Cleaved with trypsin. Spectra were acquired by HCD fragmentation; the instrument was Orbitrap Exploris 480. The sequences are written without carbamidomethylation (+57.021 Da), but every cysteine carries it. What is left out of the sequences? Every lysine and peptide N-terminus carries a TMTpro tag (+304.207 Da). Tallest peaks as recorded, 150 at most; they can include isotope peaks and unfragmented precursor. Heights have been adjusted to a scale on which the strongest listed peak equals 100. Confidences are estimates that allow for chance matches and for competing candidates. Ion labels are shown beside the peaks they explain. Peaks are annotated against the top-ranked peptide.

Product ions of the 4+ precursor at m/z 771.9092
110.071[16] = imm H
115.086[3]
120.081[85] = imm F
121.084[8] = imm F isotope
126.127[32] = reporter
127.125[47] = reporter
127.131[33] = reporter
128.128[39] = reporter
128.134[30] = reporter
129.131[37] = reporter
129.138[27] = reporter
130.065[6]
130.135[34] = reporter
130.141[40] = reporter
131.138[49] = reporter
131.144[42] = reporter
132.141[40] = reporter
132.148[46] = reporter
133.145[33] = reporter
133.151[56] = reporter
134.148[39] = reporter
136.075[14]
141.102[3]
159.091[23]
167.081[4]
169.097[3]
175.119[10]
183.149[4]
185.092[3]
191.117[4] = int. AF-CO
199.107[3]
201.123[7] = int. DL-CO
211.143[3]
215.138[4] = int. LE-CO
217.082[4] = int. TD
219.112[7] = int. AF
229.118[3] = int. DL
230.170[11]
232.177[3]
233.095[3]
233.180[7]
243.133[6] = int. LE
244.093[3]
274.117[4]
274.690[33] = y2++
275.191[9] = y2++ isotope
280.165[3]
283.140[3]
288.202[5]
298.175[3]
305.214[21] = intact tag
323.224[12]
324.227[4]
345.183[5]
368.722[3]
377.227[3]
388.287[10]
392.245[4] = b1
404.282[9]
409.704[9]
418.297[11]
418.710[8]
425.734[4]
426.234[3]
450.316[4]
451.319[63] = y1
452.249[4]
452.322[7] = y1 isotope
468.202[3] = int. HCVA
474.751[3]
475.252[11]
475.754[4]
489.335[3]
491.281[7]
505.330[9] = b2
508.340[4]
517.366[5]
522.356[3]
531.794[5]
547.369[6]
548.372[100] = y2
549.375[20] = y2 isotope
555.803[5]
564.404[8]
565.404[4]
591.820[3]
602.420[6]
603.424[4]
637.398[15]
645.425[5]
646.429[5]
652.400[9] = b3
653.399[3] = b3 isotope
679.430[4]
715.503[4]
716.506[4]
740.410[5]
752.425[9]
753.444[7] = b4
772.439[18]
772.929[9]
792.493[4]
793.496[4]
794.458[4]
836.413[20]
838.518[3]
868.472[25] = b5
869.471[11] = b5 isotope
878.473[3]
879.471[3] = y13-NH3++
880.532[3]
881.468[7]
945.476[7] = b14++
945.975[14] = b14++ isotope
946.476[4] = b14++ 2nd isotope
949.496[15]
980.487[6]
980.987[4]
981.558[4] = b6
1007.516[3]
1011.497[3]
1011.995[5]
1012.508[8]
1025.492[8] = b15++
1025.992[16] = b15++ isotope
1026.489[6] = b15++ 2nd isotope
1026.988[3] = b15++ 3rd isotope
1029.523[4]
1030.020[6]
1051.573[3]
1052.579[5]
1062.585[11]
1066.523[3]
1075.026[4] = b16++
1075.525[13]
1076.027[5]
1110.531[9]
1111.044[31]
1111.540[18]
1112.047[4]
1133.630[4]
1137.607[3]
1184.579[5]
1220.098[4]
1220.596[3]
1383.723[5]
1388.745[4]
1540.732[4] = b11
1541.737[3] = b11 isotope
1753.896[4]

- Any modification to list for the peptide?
  Affirmative: deamidation on N10.

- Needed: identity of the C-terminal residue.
  Lysine, K.

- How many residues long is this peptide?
  It contains 22 residues.

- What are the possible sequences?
  SLFTDLEAEN[+0.9840]DVLHCVAFAVPK
Confidence in the match: 0.90

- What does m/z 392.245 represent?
  m/z 392.245, ion b1, the first residue (S), charge 1+.

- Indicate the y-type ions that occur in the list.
  y1 and y2.